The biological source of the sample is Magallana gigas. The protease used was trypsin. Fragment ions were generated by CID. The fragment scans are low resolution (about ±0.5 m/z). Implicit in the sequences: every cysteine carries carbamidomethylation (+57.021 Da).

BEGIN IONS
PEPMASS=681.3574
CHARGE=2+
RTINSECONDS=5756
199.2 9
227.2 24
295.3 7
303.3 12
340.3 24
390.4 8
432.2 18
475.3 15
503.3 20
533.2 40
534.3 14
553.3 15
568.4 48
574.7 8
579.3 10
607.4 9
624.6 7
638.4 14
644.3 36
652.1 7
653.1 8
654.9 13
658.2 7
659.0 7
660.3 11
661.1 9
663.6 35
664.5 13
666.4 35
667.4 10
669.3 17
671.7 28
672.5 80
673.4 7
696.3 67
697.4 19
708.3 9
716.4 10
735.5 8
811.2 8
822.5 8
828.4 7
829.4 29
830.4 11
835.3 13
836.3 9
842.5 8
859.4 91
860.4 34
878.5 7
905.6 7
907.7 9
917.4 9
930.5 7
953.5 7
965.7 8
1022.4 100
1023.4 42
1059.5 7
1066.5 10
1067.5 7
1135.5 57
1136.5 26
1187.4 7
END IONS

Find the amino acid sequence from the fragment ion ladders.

Taking the precursor at m/z 681.3574 with its charge of 2+, we get a neutral mass of 1360.700 Da.

Here is the y series, read from the C-terminus and starting from water plus a proton (19.018):
y2 303.3: +284.3 = a gap that may be F + H, or H + M(+15.99), or K/Q + R (this step gives no order)
y3 432.2: +128.9 = E
y4 533.2: +101.0 = T
y5 696.3: +163.1 = Y
y6 859.4: +163.1 = Y
y7 1022.4: +163.0 = Y
y8 1135.5: +113.1 = L/I
Delta (MH+ - last y): 226.2 = a gap that may be E + P, or L/I + L/I (this step gives no order)

b-ion ladder, read starting at the N-terminus, from a single proton (1.007):
b2 227.2: +226.2 = a gap that may be E + P, or L/I + L/I (this step gives no order)
b3 340.3: +113.1 = L/I
b4 503.3: +163.0 = Y
b5 666.4: +163.1 = Y
b6 829.4: +163.0 = Y
b7 930.5: +101.1 = T
b8 1059.5: +129.0 = E
Gap from the last b ion to MH+ - H2O: 284.2 = a gap that may be F + H, or H + M(+15.99), or K/Q + R (this step gives no order)

Sequence with mass gaps: (226.2 Da)LYYYTE(284.3 Da). L is written for L/I.

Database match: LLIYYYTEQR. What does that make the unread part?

226.2: LL, 226.168 by calculation
284.3: QR, 284.160 by calculation
Whole peptide: calculated 1360.703 Da, measured 1360.700.

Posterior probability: 0.99
Ion assignments:
303.3	y2
432.2	y3
533.2	y4
696.3	y5
859.4	y6
1022.4	y7
1135.5	y8
568.4	y8^2+
227.2	b2
340.3	b3
503.3	b4
666.4	b5
829.4	b6
930.5	b7
1059.5	b8
199.2	a2
475.3	a4
672.5	p-18^2+
534.3	y4 isotope
667.4	b5 isotope
697.4	y5 isotope
830.4	b6 isotope
860.4	y6 isotope
1023.4	y7 isotope
1136.5	y8 isotope